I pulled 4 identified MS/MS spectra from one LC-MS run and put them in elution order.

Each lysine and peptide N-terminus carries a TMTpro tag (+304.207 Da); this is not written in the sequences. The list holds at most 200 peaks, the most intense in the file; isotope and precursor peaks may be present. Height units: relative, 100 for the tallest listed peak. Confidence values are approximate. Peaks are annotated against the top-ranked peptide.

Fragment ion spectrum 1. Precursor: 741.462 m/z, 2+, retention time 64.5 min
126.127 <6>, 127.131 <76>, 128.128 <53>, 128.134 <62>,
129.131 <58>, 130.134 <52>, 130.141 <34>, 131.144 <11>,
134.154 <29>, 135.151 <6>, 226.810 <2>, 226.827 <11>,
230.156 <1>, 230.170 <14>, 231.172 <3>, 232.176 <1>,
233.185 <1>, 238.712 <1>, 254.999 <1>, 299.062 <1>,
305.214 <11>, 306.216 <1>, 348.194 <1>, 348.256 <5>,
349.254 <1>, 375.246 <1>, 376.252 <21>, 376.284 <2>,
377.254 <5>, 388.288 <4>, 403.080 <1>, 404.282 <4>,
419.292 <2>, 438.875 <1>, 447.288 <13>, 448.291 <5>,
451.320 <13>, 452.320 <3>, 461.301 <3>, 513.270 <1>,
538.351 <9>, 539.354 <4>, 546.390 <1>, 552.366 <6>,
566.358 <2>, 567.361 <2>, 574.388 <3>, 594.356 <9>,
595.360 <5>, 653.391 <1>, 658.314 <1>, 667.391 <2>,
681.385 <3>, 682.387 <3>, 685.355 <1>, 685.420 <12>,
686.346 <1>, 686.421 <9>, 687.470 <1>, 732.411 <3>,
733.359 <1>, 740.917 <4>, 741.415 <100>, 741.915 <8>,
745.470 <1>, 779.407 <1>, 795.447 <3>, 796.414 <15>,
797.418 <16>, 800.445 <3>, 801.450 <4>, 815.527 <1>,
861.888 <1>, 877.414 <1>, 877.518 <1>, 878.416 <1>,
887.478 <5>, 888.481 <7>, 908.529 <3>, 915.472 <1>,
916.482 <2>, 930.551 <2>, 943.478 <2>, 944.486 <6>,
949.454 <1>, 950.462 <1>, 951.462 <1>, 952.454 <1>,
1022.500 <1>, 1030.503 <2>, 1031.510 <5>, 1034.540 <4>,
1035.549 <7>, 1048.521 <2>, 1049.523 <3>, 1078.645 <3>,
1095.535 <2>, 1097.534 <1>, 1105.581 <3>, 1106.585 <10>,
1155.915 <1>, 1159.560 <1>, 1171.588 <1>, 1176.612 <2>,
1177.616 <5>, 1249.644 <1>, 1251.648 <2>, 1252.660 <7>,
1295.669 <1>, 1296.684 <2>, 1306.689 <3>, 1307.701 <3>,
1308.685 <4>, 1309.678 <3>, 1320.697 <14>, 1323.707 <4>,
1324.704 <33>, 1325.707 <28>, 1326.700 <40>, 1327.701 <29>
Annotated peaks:
reporter ion	126.127
reporter ion	127.131
reporter ion	128.128
reporter ion	128.134
reporter ion	129.131
reporter ion	130.134
reporter ion	130.141
reporter ion	131.144
reporter ion	134.154
reporter ion	135.151
cleaved tag	305.214
cleaved tag M+1	306.216
a1	376.284
b1	404.282
y1	451.320
y1 M+1	452.320
b2	461.301
a3	546.390
y2	552.366
b3	574.388
y3	667.391
b4	687.470
y4	795.447
b5	815.527
y5	908.529
b6	930.551
y7	1078.645
Best candidate: VGILQDTK (confidence 90%)
Cleavages seen: 7 of 7
Likely also present: AAFSDFSK/2 at m/z 740.92, with b2 447.288, y2 538.351, b3 594.356, b4 681.385, y3 685.420, b5 796.414, y4 800.445, y5 887.478, b6 943.478, y6 1034.540, y7 1105.581

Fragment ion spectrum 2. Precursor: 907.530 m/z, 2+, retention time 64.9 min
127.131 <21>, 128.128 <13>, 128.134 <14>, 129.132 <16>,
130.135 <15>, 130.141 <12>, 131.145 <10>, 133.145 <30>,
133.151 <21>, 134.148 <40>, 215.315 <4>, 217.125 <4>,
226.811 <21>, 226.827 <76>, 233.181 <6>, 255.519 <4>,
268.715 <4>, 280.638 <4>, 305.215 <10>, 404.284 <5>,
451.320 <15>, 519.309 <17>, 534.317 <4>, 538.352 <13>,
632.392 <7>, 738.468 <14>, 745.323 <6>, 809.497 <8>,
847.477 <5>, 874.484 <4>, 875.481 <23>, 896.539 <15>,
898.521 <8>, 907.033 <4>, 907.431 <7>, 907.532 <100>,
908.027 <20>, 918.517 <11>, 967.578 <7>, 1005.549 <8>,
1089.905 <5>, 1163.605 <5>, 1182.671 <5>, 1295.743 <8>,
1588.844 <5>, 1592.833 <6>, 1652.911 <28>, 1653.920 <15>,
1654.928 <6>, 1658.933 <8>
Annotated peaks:
reporter ion	127.131
reporter ion	128.128
reporter ion	128.134
reporter ion	129.132
reporter ion	130.135
reporter ion	130.141
reporter ion	131.145
reporter ion	133.145
reporter ion	133.151
reporter ion	134.148
cleaved tag	305.215
b1	404.284
y1	451.320
b2	519.309
y2	538.352
b3	632.392
y4	738.468
y5	809.497
b5	847.477
y6	896.539
precursor-H2O++	898.521
precursor++	907.532
precursor++ M+1	908.027
b6	918.517
y7	967.578
b7	1005.549
b9	1163.605
y9	1182.671
y10	1295.743
Best candidate: VDLSQASASLSK (confidence 99%)
Cleavages seen: 10 of 11

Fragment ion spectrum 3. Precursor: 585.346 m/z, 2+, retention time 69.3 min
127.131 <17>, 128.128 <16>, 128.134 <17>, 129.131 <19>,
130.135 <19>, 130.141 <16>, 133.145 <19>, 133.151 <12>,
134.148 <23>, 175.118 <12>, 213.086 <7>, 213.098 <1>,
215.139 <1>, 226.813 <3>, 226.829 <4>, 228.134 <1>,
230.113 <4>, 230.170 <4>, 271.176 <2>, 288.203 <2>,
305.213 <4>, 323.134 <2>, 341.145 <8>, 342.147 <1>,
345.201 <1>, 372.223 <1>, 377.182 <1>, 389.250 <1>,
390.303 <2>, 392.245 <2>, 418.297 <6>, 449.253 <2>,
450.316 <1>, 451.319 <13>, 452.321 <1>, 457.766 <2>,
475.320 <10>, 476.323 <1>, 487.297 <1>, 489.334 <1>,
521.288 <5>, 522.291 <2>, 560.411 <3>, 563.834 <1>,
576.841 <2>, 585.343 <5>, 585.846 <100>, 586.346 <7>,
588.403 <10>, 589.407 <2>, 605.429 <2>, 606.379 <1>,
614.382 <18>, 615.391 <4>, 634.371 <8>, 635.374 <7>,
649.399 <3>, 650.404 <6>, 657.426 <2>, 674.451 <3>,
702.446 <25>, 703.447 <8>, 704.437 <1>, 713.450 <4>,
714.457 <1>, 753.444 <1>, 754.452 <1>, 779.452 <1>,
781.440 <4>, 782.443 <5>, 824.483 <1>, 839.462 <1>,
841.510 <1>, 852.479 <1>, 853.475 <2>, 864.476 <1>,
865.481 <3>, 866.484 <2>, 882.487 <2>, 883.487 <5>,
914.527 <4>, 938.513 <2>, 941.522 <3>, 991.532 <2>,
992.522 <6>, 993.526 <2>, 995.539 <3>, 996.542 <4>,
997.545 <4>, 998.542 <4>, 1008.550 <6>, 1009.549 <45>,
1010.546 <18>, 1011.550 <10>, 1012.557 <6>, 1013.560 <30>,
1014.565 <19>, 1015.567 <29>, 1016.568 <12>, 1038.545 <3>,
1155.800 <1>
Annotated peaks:
reporter ion	127.131
reporter ion	128.128
reporter ion	128.134
reporter ion	129.131
reporter ion	130.135
reporter ion	130.141
reporter ion	133.145
reporter ion	133.151
reporter ion	134.148
y1	175.118
y2-NH3	271.176
y2	288.203
cleaved tag	305.213
y3-NH3	372.223
y3	389.250
b1	392.245
b2	521.288
b2 M+1	522.291
precursor++	585.343
a3	606.379
b3	634.371
b3 M+1	635.374
y5	649.399
a4	753.444
b4	781.440
b5-H2O	864.476
b5	882.487
Best candidate: SELFTLR (confidence 90%)
Cleavages seen: 6 of 6

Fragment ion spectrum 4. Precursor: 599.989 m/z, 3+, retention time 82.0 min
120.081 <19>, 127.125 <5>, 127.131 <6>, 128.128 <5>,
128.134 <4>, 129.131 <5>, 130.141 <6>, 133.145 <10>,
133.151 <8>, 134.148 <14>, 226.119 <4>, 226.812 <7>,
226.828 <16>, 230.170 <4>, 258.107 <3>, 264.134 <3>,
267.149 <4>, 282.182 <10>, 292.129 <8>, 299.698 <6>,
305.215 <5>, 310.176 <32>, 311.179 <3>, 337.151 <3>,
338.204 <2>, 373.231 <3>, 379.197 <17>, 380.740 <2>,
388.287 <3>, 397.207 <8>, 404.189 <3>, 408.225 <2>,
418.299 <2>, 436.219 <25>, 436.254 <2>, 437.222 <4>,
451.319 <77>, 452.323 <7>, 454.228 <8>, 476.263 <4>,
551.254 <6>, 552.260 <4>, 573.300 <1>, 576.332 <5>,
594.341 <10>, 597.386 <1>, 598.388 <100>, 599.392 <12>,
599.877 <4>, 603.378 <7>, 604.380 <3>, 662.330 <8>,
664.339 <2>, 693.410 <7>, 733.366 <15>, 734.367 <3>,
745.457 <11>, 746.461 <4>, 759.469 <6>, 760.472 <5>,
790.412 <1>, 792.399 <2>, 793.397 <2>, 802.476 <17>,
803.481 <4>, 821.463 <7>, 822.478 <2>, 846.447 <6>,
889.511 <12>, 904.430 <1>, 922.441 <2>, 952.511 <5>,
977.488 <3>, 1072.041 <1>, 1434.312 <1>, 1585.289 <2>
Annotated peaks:
reporter ion	127.125
reporter ion	127.131
reporter ion	128.128
reporter ion	128.134
reporter ion	129.131
reporter ion	130.141
reporter ion	133.145
reporter ion	133.151
reporter ion	134.148
cleaved tag	305.215
y4	476.263
b3-H2O	576.332
b3	594.341
y6	662.330
b4	693.410
y7	733.366
y7 M+1	734.367
b5	821.463
y8	846.447
b6	952.511
y9	977.488
Best candidate: TTSVQMIAGELGMR (confidence 90%)
Cleavages seen: 7 of 13

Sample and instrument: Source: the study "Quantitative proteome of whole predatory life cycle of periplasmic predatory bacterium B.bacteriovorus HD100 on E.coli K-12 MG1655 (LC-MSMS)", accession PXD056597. The sample under study is from Bdellovibrio bacteriovorus HD100. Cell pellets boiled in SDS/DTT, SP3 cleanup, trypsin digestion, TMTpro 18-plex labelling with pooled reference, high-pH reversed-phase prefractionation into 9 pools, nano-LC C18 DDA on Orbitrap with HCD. Conditions of this sample: strain: HD100 and K-12 MG1655; material: cell pellet; genotype: wild type; medium: Ca/HEPES buffer. The sample was digested using trypsin. Spectra from Orbitrap Fusion Lumos.